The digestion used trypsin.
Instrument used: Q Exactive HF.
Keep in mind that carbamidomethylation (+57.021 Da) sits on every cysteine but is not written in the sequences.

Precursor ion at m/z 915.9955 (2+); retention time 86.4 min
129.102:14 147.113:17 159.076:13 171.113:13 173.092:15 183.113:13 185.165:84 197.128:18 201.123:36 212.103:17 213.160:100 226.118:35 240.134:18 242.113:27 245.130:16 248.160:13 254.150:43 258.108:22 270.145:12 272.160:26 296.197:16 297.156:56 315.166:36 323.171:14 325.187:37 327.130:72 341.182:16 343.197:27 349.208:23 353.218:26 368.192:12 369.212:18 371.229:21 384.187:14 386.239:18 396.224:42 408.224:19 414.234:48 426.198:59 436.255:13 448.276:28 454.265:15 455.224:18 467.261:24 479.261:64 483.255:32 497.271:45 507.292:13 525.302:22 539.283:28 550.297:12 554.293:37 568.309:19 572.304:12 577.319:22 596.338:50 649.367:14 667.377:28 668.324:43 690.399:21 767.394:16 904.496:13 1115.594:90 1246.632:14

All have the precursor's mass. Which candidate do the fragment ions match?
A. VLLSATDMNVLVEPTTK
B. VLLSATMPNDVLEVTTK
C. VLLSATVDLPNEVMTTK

Candidate B, VLLSATMPNDVLEVTTK.

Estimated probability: 99%
What each peak is: 147.113 is y1, 248.160 is y2, 349.208 is y3, 448.276 is y4, 577.319 is y5, 690.399 is y6, 904.496 is y8, 1115.594 is y10, 1246.632 is y11, 213.160 is b2, 129.102 is y1-18, 185.165 is a2, 254.150 is internal LSA-18, 272.160 is internal LSA, 327.130 is internal PND, 426.198 is internal PNDV, 539.283 is internal PNDVL, 668.324 is internal PNDVLE